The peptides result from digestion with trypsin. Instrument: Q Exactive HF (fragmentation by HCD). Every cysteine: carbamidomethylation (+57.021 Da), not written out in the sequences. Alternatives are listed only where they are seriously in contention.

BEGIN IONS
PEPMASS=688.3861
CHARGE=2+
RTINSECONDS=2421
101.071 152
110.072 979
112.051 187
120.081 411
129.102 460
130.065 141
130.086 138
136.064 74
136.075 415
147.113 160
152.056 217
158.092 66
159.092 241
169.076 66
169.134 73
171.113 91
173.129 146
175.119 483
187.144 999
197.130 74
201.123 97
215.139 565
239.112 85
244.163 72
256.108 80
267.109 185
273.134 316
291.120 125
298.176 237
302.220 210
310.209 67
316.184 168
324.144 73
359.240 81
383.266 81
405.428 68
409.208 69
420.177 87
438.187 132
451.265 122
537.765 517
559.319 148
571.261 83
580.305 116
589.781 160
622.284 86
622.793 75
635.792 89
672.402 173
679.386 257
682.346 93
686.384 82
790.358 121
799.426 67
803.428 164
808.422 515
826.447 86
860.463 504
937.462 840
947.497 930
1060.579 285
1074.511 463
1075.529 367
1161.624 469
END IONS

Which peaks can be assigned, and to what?
175.119: y1 +R; 359.240: y3 +AI; 559.319: y5 +AE; 672.402: y6 +L; 860.463: y8 +GM; 947.497: y9 +S; 1060.579: y10 +L; 1161.624: y11 +T; 215.139: b2 +TL; 316.184: b3 +T; 158.092: y1-NH3; 197.130: b2-H2O; 298.176: b3-H2O; 187.144: a2

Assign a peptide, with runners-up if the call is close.
TLTLSGMLAEAIR
Confidence: 99%
Likely interfering peptide: NWHEEVELYR (2+, m/z 687.82): 438.187: b3; 451.265: y3; 580.305: y4; 808.422: y6; 937.462: y7